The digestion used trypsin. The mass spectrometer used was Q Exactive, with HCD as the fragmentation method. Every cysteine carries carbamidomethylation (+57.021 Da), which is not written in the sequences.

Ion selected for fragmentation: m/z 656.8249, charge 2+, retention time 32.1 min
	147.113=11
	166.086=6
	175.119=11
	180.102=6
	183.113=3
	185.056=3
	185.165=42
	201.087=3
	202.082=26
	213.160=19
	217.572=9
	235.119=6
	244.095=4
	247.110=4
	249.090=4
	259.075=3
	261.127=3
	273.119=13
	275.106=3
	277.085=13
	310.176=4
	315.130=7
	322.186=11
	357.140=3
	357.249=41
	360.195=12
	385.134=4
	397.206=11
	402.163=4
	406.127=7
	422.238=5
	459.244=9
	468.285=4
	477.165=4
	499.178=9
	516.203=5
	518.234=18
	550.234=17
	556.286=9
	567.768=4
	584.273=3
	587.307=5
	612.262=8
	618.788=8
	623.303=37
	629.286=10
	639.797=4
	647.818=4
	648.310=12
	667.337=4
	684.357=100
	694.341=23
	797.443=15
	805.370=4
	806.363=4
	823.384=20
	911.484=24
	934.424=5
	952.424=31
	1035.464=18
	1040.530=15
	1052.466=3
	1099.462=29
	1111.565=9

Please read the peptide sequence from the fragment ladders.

Converting the precursor at m/z 656.8249 (2+) to neutral mass gives 1311.635 Da.

Stepping through the y ions from the C-terminus, beginning from water plus a proton (19.018):
y1 175.119: +156.101 = R
y2 322.186: +147.067 = F
y3 459.244: +137.058 = H
y4 587.307: +128.063 = Q
y5 684.357: +97.050 = P
y6 797.443: +113.086 = L/I
y7 911.484: +114.041 = N
y8 1040.530: +129.046 = E
y9 1111.565: +71.035 = A
MH+ - last y ion: 201.08 = maybe N + S; order not shown

The b-ion series, read from the N-terminus, with a start of 1.007 (one proton):
b2 202.082: +201.075 = maybe N + S; order not shown
b3 273.119: +71.037 = A
b4 402.163: +129.044 = E
b5 516.203: +114.040 = N
b6 629.286: +113.083 = L/I

Combined: <gap 201.075>AENLPQHFR. These steps give only the mass of each gap. Leu and Ile weigh the same, so both are written L.

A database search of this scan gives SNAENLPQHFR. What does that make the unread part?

201.075 = SN (calculated 201.075)
Total: 1311.632 Da calculated, 1311.635 Da from the precursor.

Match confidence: 99%
Interpreted peaks:
175.119,y_1
185.056,b_2-NH3
202.082,b_2
273.119,b_3
315.130,NAE internal
322.186,y_2
385.134,b_4-NH3
402.163,b_4
459.244,y_3
499.178,b_5-NH3
516.203,b_5
556.286,y_9²⁺
587.307,y_4
612.262,b_6-NH3
629.286,b_6
647.818,precursor-H2O²⁺
648.310,precursor-NH3²⁺
667.337,y_5-NH3
684.357,y_5
797.443,y_6
911.484,y_7
1040.530,y_8
1111.565,y_9